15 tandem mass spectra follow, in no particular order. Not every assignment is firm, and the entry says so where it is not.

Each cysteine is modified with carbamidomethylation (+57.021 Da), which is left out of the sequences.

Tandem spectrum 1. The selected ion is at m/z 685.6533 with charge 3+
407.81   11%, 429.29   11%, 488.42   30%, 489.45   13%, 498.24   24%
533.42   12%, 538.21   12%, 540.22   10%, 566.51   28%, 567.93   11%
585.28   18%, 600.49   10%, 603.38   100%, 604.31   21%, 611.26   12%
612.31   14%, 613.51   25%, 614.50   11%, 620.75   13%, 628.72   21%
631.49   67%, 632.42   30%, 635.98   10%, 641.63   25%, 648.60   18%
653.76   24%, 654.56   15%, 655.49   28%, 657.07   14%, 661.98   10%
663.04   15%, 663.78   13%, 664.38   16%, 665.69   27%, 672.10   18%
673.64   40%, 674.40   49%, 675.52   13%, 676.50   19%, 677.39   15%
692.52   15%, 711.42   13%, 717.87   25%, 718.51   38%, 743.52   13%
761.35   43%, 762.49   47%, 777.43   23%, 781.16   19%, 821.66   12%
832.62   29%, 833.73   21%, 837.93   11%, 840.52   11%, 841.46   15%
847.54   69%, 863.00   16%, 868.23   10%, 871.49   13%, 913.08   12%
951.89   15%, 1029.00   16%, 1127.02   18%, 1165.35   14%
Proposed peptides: unidentified
Precursor neutral mass: 2053.938 Da

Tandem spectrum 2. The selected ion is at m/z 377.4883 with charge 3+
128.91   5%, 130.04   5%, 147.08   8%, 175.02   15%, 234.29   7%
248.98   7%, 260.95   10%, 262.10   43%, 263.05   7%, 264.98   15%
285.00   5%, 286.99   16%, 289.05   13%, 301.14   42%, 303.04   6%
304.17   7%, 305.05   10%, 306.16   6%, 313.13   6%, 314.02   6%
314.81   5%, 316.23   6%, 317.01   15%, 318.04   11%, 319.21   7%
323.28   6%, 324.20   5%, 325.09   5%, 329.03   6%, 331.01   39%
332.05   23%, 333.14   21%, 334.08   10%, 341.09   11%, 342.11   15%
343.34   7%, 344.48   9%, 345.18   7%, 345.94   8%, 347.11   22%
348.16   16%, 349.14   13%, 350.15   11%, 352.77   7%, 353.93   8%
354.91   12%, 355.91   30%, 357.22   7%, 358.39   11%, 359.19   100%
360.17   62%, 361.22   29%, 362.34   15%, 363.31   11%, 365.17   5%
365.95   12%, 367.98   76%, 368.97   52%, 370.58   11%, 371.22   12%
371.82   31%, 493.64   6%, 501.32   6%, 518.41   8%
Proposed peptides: unassigned
Precursor neutral mass: 1129.443 Da

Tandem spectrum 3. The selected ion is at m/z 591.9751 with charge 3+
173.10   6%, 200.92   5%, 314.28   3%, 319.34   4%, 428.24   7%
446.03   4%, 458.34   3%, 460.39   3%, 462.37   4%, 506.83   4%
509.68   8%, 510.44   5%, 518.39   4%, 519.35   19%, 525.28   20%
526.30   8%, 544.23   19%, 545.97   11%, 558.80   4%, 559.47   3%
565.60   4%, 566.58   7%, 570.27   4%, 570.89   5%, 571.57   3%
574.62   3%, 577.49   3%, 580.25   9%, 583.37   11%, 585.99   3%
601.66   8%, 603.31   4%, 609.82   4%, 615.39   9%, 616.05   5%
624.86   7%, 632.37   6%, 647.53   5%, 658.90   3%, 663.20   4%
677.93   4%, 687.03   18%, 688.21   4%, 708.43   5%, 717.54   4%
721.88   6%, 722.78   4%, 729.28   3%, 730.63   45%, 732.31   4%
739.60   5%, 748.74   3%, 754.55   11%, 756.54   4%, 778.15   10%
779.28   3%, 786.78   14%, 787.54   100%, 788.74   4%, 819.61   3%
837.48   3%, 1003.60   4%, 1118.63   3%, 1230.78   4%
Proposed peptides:
1. CTQRLKS(ph)YIVLANK (prob. 0.55)
2. CT(ph)QRLKSYIVLANK (prob. 0.40)
Precursor neutral mass: 1772.903 Da
Assignments, assuming the first:
544.23  y5
545.97  b4
566.58  b9-H3PO4^2
721.88  b11^2
787.54  b6

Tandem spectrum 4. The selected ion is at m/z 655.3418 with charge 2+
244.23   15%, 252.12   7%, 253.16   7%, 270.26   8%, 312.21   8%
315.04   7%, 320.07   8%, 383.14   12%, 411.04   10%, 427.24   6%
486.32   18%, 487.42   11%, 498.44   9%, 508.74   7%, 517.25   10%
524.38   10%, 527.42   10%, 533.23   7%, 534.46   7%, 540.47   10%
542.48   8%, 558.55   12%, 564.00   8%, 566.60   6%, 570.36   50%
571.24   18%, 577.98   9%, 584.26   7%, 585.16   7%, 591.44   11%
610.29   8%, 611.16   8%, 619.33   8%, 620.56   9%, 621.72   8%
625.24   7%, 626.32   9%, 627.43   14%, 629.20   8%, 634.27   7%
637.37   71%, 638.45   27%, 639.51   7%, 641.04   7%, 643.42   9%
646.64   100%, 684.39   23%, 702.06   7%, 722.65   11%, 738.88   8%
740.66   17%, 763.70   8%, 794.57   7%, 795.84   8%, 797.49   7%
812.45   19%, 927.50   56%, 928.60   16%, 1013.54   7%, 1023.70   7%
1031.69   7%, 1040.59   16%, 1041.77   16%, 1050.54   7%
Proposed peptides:
1. KDHDKLCVHR as its M+2 isotope (prob. 0.98)
Formula: C54H90N20O16S | Precursor neutral mass: 1308.669 Da (M+2 peak) | Stretches of unproven order: K1-D2, C7-V8, H9-R10
Assignments:
244.23  b2
312.21  y2
571.24  y4
684.39  y5
812.45  y6
927.50  y7
928.60  y7 13C

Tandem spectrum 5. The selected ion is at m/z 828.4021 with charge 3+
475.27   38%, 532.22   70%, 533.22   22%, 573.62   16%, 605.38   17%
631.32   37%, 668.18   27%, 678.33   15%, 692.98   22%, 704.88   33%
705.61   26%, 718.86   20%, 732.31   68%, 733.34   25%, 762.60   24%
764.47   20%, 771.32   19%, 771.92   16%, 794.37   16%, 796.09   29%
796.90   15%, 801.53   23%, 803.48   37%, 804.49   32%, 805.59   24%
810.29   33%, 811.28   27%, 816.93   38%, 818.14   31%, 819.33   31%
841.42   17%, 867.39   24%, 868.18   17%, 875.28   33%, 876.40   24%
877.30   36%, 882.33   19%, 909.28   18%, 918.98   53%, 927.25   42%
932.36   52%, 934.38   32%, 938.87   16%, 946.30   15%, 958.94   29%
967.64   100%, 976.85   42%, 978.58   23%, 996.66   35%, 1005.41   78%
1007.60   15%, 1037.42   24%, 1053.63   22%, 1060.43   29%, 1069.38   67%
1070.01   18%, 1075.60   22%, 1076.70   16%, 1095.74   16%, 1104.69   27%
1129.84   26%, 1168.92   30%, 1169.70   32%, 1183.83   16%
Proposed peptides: unidentified
Precursor neutral mass: 2482.184 Da

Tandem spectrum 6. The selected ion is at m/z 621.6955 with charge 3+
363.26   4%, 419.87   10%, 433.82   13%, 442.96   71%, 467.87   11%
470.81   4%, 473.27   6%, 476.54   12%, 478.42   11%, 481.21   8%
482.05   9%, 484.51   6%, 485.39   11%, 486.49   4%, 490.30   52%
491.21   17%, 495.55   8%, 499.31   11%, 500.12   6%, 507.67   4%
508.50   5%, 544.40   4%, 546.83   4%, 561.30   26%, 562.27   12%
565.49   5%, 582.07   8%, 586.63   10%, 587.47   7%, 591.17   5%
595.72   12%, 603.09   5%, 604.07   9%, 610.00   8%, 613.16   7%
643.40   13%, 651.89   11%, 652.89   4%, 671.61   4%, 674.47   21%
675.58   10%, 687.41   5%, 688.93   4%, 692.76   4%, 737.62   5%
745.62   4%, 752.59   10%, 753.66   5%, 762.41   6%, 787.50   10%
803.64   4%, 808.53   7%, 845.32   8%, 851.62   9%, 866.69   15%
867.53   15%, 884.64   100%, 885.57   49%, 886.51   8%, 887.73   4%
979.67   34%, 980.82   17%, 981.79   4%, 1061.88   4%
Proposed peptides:
1. CPVVKAVKNIS(ph)LVVKK as its M+1 isotope (prob. 0.95)
Formula: C81H149N22O23PS | Precursor neutral mass: 1862.065 Da (M+1 peak) | Stretches of unproven order: P2-N9, I10-S11, L12-K16
Assignments:
482.05  y8-H2O^2
586.63  y5
591.17  y11-H3PO4^2
595.72  y10-H2O^2
737.62  b7-NH3
851.62  y15^2
866.69  y7

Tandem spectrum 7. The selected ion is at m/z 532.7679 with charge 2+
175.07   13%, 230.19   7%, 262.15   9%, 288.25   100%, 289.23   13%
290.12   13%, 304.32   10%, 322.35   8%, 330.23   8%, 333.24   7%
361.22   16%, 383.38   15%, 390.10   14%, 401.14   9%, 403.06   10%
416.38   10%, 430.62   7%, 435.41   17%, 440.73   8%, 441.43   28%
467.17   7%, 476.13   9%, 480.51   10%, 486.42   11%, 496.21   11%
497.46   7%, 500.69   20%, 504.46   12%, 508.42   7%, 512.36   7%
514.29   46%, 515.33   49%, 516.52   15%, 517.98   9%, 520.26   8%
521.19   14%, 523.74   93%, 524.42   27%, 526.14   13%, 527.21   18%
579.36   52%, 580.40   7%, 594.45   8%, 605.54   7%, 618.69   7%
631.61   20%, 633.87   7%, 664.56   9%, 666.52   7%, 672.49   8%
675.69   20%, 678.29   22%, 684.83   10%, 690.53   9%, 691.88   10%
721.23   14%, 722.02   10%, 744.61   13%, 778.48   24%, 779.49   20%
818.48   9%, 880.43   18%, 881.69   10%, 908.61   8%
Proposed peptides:
1. CNNHHIIR as its M+1 isotope (prob. 0.95)
Formula: C43H70N18O12S | Precursor neutral mass: 1063.521 Da (M+1 peak) | Stretches of unproven order: C1-H4
Assignments:
175.07  y1
288.25  y2
361.22  a3
401.14  y3
520.26  y4-H2O
523.74  prec-H2O^2
526.14  b4

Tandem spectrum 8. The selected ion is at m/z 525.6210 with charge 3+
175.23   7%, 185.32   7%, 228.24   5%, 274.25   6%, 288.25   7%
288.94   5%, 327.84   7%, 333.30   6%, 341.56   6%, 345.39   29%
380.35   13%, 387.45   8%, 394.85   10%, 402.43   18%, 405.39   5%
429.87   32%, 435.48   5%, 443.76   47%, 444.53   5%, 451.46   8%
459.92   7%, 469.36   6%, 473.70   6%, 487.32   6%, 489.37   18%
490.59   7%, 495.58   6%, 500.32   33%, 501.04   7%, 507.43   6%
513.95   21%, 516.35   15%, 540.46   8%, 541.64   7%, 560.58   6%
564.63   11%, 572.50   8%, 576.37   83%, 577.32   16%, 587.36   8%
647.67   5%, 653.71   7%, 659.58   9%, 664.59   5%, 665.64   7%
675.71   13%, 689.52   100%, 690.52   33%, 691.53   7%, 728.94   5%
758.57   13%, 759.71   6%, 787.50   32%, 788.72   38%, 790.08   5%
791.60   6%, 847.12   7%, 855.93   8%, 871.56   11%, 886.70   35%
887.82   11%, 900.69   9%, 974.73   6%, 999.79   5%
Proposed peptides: no reliable match
Precursor neutral mass: 1573.841 Da

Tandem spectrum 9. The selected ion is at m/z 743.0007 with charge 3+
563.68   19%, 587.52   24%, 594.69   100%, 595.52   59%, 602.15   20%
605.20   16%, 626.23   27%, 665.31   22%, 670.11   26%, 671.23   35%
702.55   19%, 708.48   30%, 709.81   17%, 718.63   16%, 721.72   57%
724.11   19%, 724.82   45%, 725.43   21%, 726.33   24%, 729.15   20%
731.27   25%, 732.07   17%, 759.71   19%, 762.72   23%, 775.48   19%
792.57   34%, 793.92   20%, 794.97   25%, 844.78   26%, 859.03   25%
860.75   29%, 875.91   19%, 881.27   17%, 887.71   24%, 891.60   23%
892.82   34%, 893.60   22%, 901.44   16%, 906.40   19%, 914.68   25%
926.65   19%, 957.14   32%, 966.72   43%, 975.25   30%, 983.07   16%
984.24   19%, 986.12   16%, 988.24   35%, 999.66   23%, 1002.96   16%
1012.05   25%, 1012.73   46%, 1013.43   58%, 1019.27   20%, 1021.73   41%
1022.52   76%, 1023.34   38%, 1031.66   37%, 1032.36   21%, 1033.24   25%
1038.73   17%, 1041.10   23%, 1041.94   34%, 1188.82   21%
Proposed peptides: unknown
Precursor neutral mass: 2225.980 Da

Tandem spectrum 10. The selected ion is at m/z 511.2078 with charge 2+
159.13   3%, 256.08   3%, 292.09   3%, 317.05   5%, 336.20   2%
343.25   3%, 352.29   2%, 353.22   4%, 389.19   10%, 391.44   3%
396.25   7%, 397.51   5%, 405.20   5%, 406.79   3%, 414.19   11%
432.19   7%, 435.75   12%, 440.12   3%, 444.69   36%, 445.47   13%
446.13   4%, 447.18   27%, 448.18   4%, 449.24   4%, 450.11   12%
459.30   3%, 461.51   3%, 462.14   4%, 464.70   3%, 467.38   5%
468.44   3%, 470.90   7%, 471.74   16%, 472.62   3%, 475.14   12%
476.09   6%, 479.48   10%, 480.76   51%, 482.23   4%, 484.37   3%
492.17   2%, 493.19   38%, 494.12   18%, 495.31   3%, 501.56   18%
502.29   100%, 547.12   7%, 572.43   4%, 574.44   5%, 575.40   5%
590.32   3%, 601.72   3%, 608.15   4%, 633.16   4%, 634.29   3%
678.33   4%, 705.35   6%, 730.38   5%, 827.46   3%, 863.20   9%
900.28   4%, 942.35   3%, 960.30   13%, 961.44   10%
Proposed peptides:
1. RCQGGFS(ph)K as its M+2 isotope (prob. 0.40)
Precursor neutral mass: 1020.401 Da (M+2 peak)
Assignments:
317.05  b2
484.37  b4-H2O
501.56  prec-H2O^2
502.29  b4
575.40  y5
863.20  y7

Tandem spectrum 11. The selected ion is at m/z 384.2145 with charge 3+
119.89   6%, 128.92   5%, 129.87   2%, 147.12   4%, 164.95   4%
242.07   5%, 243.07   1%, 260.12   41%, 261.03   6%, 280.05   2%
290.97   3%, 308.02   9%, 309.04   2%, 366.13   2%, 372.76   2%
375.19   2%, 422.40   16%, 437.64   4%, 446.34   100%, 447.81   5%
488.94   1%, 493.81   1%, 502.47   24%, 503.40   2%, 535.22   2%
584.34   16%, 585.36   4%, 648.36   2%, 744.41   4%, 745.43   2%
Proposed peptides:
1. FCGGLIKDIK (prob. 0.99)
Formula: C52H87N13O14S | Protein: Electrogenic sodium bicarbonate cotransporter 1 (Slc4a4, O88343) | Taxon: Mus musculus | Precursor neutral mass: 1149.622 Da | Stretches of unproven order: G3-L5, K7-D8
Assignments:
147.12  y1
242.07  y2-H2O
260.12  y2
308.02  b2
422.40  y8^2
446.34  b8^2
502.47  y9^2
535.22  b5
648.36  b6

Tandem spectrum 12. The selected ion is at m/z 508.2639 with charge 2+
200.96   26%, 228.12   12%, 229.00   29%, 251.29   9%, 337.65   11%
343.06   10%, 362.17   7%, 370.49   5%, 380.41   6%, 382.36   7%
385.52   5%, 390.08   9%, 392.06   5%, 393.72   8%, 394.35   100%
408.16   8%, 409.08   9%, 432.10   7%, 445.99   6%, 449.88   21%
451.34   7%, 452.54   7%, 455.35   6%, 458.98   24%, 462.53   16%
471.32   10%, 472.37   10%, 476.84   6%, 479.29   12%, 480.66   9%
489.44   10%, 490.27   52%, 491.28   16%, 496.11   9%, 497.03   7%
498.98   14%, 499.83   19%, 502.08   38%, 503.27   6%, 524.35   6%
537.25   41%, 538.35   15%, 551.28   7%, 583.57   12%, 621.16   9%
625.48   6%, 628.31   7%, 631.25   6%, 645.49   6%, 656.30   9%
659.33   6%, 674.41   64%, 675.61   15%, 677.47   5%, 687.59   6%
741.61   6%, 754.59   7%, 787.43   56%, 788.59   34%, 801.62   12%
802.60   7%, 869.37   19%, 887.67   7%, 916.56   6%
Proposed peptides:
1. VELCEPLR (prob. 0.90)
Formula: C43H74N12O14S | Precursor neutral mass: 1014.513 Da | Stretches of unproven order: P6-R8
Assignments:
200.96  a2
229.00  b2
337.65  y5^2
394.35  y6^2
458.98  y7^2
502.08  b4
503.27  b4 13C
631.25  b5
656.30  y5-H2O
674.41  y5
675.61  y5 13C
787.43  y6
788.59  y6 13C
916.56  y7

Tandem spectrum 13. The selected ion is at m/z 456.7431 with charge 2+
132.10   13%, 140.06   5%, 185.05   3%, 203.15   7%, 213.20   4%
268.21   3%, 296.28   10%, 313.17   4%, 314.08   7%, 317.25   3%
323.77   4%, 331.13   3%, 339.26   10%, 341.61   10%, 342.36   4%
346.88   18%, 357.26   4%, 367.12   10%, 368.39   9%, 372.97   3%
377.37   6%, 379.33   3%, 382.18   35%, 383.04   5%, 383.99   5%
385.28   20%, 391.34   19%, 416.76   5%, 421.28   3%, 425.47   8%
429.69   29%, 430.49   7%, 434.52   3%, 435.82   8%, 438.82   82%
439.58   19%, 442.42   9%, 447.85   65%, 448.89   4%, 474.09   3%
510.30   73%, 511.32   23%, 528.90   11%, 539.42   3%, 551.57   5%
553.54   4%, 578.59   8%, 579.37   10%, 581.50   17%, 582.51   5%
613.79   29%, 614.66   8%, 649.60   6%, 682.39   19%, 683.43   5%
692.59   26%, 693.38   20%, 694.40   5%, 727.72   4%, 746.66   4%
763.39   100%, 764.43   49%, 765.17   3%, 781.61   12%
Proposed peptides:
1. FAKKCEK as its M+2 isotope (prob. 0.55)
Precursor neutral mass: 911.472 Da (M+2 peak)
Assignments:
346.88  y5^2
382.18  y6^2
692.59  y5
763.39  y6

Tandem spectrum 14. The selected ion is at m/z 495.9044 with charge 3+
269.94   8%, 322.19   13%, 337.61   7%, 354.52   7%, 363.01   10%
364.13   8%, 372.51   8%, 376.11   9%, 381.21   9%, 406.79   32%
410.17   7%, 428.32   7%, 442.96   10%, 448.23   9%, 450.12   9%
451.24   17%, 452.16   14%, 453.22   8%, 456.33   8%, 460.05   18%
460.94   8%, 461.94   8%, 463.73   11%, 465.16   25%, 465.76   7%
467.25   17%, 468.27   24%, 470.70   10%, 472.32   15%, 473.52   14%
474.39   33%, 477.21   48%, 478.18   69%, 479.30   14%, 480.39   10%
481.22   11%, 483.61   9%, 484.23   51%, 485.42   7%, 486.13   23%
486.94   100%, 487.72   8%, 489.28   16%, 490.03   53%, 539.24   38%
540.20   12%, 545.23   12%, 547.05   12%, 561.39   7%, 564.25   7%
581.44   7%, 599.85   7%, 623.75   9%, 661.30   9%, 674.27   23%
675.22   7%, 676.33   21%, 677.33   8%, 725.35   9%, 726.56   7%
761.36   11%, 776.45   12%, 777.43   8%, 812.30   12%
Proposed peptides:
1. SRTEAESWYQTK (prob. 0.80)
Precursor neutral mass: 1484.691 Da
Assignments:
337.61  b6^2
376.11  y3
381.21  b7^2
406.79  y6^2
474.39  b8^2 or b4
490.03  prec-H2O^3
539.24  y4
540.20  y4 13C
545.23  b5
674.27  b6
675.22  b6 13C
725.35  y5
761.36  b7
812.30  y6

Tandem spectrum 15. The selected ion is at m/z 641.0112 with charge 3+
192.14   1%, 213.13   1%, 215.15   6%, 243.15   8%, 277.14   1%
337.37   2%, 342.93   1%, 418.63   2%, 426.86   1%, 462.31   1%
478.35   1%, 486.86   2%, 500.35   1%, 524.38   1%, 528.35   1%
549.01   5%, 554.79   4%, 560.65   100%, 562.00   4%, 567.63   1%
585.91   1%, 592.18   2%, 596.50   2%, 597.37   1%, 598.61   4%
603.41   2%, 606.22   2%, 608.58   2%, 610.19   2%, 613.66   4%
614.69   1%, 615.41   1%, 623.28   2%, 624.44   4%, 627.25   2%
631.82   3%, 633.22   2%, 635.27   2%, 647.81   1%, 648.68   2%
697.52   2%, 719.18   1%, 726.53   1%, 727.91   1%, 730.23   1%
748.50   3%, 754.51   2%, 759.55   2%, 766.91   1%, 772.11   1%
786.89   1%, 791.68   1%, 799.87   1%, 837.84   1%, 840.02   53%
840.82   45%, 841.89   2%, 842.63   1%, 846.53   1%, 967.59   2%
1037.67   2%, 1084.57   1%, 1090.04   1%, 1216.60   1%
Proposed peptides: unassigned
Precursor neutral mass: 1920.012 Da

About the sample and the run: The sample was obtained from Mus musculus. Kcc2-containing protein complexes were affinity purified from mouse forebrain plasma membranes and resolved by BN-PAGE into 300, 600 and 800 kDa bands. Bands were analysed by label-free LC-MS/MS against IgG control IPs to find Kcc2-associated proteins. A separate SDS-PAGE band was used to map Kcc2 phosphorylation sites. Plasma membrane fraction, Kcc2 antibody or IgG immunoprecipitation on Protein G beads, BN-PAGE or SDS-PAGE, in-gel trypsin digestion, nano C18 reverse-phase LC-MS/MS on LTQ Orbitrap Velos. The peptides were measured on LTQ Orbitrap Velos. MS2 resolution: low (0.5 m/z tolerance).